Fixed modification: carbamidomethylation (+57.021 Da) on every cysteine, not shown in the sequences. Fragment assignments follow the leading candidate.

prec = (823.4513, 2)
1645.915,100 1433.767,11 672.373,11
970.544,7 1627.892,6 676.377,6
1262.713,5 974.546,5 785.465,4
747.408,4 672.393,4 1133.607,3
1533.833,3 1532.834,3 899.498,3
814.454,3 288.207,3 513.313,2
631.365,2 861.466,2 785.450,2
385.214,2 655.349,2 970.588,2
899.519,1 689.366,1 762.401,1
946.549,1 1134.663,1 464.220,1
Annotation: 288.207 [y2], 385.214 [b4], 464.220 [int. GDKY], 513.313 [b5], 631.365 [y11++], 655.349 [y6-NH3], 672.373 [y6], 676.377 [b6], 747.408 [b7], 785.450 [y7], 814.454 [p-H2O++], 861.466 [b8], 899.498 [y8], 946.549 [a9], 970.544 [y9], 974.546 [b9], 1133.607 [y10], 1433.767 [y13], 1532.834 [y14], 1533.833 [y14 isotope], 1645.915 [p]
Top hit: LVGDKYANLPASEIR, probability 99%
Molecular formula: C73H120N20O23; Calculated monoisotopic mass: 1644.8835 Da; Matched intensity: 87%; Backbone bonds with an ion: 9 of 14; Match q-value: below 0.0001; Species: Arabidopsis thaliana; Stretches of unproven order: G3-D4, P10-E13, I14-R15

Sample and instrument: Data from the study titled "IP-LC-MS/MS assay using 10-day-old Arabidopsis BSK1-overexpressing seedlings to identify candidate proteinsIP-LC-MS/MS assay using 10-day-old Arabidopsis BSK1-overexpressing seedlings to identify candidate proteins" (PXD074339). The sample was taken from Arabidopsis thaliana. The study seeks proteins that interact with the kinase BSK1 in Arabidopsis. Recorded for this sample: material: seedlings; time: 10 days; extract: anti-GFP immunoprecipitation. Digestion protease: trypsin. How were the spectra acquired? On timsTOF Pro, using CID.